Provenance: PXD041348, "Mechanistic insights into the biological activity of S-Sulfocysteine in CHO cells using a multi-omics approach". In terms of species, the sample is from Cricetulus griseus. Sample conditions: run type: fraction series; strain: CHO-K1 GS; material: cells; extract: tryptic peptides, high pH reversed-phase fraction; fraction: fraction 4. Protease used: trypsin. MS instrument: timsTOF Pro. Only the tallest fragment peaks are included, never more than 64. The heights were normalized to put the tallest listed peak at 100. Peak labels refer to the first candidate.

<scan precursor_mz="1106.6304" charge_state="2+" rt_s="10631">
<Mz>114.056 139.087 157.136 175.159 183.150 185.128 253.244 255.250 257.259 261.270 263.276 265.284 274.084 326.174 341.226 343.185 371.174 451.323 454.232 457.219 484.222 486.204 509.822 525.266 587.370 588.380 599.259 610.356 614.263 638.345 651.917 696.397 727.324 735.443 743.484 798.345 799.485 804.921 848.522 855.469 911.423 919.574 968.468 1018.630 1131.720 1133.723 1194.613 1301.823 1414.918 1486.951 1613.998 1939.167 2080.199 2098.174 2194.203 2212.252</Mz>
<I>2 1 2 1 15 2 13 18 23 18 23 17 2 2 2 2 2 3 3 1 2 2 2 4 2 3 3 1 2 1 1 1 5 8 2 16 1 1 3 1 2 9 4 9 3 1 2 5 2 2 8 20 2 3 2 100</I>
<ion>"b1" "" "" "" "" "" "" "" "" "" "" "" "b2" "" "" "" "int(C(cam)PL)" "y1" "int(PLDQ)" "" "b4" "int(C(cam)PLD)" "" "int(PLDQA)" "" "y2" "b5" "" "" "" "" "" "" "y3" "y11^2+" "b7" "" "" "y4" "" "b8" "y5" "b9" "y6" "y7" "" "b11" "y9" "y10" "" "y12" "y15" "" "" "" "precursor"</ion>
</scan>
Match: (ac)-AC(cam)PLDQAIGLLVAIFHK(tmtpro), confident
Mods: acetylation on the N-terminus, carbamidomethylation on C2 and a TMTpro tag on K17
Elemental formula: C96[13C]7H167N23[15N]2O26S
Calculated mass: 2211.2410 Da
Precursor error: +2.4 ppm
Intensity explained: 57%
Neutral mass: 2211.246 Da
Residues whose order the peaks leave open: P3-L4